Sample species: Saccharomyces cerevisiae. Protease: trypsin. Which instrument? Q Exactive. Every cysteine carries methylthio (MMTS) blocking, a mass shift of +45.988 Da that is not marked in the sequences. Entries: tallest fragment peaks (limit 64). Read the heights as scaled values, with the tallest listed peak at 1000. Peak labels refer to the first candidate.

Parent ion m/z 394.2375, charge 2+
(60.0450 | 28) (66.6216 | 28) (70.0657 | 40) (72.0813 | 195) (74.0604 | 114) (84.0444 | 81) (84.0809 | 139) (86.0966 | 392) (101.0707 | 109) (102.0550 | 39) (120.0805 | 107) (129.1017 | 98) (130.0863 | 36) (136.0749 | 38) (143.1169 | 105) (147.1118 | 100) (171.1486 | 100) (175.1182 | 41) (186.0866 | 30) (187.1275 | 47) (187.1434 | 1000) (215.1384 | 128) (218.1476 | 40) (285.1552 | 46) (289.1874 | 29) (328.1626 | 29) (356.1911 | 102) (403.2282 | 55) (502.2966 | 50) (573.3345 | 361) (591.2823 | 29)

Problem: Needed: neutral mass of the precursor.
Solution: The neutral mass is 786.460 Da, from (m/z − 1.00728) × 2.

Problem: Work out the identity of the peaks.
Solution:
147.1118: y1
218.1476: y2
289.1874: y3
403.2282: y4
502.2966: y5
573.3345: y6
215.1384: b2
129.1017: y1-18
130.0863: y1-17
74.0604: a1
187.1434: a2
186.0866: int(NA)
285.1552: int(AVN)
356.1911: int(AVNA)
72.0813: imm. V
84.0809: imm. K-17
86.0966: imm. L/I

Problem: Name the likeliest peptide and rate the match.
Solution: TLAVNAAK
Posterior probability: 99%